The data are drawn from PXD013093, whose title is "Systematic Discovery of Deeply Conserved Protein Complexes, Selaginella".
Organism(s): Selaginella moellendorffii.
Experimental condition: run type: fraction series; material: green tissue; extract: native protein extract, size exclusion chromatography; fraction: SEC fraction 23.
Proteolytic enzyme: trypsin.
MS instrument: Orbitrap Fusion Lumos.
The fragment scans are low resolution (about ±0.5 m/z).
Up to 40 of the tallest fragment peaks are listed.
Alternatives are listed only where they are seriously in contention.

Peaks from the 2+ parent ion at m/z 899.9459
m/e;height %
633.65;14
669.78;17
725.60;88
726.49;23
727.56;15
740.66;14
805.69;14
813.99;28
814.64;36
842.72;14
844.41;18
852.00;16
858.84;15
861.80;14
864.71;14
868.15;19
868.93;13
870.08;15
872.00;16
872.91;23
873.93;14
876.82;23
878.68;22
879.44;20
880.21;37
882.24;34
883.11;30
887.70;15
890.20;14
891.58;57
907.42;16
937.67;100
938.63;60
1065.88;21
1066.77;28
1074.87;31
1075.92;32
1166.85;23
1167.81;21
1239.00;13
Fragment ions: [(633.65, "b7"), (725.60, "y6"), (726.49, "y6 M+1"), (740.66, "y14++"), (937.67, "y8"), (938.63, "y8 M+1"), (1065.88, "y9"), (1074.87, "b11"), (1166.85, "y10")]
Best hit: TAFGGQATKPDHENVAR
Confidence: 90%
Elemental formula: C76H119N25O26 | Intensity explained: 36% | Bond coverage: 5 of 16 | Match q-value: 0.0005 | Measured neutral mass: 1797.877 Da